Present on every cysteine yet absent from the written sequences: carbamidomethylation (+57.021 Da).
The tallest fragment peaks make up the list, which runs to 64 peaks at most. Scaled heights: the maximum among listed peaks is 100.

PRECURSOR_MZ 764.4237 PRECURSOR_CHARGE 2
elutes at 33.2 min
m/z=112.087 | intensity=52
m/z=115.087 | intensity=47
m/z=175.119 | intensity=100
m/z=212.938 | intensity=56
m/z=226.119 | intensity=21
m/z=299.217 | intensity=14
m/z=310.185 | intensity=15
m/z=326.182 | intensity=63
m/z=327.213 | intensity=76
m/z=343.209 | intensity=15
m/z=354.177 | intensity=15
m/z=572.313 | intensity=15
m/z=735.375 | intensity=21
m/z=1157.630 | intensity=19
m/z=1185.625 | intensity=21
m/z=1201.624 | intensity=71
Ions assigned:
| m/z | ion |
|---|---|
| 175.12 | y1 |
| 343.21 | y3 |
| 572.31 | y6 |
| 735.38 | y7 |
| 1201.62 | y11 |
| 327.21 | b3 |
| 1185.63 | b11 |
| 326.18 | y3-NH3 |
| 310.19 | b3-NH3 |
| 299.22 | a3 |
| 1157.63 | a11 |
| 226.12 | internal-PQ |
| 354.18 | internal-PQQ |
| 112.09 | immonium R-NH3 |
Putative IDs:
1) IGRPQQLYTGAPAR | good, 90%
Modified residues: none
Matched intensity: 83%
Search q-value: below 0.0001
Measured neutral mass: 1526.833 Da
Order taken from the database: I1-R3, P4-L7, T9-A11, P12-A13

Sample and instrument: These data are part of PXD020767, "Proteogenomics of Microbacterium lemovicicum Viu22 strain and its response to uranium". The specimen is from Microbacterium sp. LEw-1055. Experimental condition: strain: Viu22. Protease used: trypsin. The mass spectrometer was Q Exactive HF.